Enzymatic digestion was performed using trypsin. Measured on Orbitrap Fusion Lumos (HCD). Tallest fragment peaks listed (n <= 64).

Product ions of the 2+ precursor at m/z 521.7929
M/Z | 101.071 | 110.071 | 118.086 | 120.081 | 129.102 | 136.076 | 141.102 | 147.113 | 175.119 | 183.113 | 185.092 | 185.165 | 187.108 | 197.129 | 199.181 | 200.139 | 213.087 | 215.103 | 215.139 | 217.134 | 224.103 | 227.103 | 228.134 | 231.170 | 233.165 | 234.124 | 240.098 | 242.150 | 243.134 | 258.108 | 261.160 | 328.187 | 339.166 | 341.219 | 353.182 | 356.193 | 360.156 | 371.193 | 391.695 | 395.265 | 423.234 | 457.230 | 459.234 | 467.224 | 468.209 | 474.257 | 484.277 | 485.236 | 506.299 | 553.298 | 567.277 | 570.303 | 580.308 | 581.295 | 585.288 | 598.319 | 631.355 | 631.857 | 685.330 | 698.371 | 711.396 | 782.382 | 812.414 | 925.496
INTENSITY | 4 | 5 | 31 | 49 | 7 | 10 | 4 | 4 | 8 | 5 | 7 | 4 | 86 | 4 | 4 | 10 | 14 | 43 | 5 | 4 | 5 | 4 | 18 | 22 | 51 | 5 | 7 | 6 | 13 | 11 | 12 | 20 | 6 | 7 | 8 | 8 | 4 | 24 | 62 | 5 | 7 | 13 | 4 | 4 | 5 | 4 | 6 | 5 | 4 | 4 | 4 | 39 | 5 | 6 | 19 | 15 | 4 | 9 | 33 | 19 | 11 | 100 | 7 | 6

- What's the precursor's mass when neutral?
  The calculation (m/z − 1.00728) × 2 returns 1041.571 Da.

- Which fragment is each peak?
    118.086 y1
  231.170 y2
  215.103 b2
  328.187 b3
  457.230 b4
  585.288 b5
  698.371 b6
  812.414 b7
  925.496 b8
  567.277 b5-H2O
  187.108 a2
  341.219 internal LNL
  353.182 internal IEQ-H2O
  356.193 internal QLN
  371.193 internal IEQ
  484.277 internal IEQL
  485.236 internal EQLN
  101.071 imm Q

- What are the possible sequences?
  DVIEQLNLV 99%

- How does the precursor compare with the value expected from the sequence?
  The mass error is +0.6 ppm, as the calculated m/z is 521.7926.

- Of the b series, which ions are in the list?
  b2, b3, b4, b5, b6, b7 and b8.

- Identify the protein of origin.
  Proteasome activator complex subunit 1 (PSME1, Q06323), residues 123 to 131.